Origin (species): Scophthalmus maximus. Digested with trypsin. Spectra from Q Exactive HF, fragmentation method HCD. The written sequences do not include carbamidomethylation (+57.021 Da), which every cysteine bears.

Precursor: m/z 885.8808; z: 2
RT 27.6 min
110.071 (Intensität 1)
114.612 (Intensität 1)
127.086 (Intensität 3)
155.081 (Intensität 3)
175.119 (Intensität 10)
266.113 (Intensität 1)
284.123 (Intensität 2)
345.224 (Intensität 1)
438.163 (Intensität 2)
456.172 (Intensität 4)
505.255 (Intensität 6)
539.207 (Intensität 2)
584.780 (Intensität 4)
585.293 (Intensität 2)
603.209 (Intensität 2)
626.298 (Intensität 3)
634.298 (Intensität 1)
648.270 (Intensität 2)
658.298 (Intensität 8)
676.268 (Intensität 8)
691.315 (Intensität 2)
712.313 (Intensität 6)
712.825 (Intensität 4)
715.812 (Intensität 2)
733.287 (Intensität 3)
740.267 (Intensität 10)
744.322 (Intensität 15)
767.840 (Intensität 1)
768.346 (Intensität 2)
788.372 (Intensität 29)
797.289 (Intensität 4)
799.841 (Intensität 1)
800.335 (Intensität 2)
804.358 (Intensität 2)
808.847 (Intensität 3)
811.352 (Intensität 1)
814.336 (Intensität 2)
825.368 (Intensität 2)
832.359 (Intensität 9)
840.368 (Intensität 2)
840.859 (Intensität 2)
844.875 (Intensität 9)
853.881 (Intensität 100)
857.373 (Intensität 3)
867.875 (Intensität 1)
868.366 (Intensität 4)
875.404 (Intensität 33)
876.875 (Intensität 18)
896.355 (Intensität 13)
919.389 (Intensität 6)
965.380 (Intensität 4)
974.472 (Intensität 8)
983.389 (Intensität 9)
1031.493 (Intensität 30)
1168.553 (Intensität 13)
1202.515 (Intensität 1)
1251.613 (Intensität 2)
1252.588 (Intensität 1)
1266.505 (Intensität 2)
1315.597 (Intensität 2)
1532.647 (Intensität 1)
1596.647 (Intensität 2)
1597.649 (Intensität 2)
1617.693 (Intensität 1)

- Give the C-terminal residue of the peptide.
  Arginine [R].

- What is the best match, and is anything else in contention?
  GPEGDM[Oxidation]HGVSPGECAVR [almost certain, 99%]

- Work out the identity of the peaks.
  110.071,immonium H
127.086,a2
155.081,b2
175.119,y1
266.113,b3-H2O
284.123,b3
345.224,y3
438.163,b5-H2O
456.172,b5
505.255,y4
539.207,b6-CH4SO
584.780,y11²⁺
603.209,b6
626.298,y12-CH4SO²⁺
634.298,y5
658.298,y12²⁺
676.268,b7-CH4SO
691.315,y6
715.812,y13²⁺
733.287,b8-CH4SO
740.267,b7
744.322,y14²⁺
788.372,y7
797.289,b8
799.841,y15-H2O²⁺
800.335,y15-NH3²⁺
808.847,y15²⁺
825.368,y16-CH4SO²⁺
832.359,b9-CH4SO
853.881,precursor-CH4SO²⁺
857.373,y16²⁺
868.366,a9
875.404,y8
876.875,precursor-H2O²⁺
896.355,b9
919.389,b10-CH4SO
965.380,b10-H2O
974.472,y9
983.389,b10
1031.493,y10
1168.553,y11
1202.515,b13-CH4SO
1266.505,b13
1315.597,y12
1532.647,b16-CH4SO
1596.647,b16
1597.649,b16 M+1

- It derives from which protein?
  Hcy-binding domain-containing protein (F2P81_014125, A0A6A4SN23), residues 222 to 238 (shared; other genes: 1).

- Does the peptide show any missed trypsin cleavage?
  Missed cleavages: none.

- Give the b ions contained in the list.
  b2, b3, b5, b6, b7, b8, b9, b10, b13 and b16.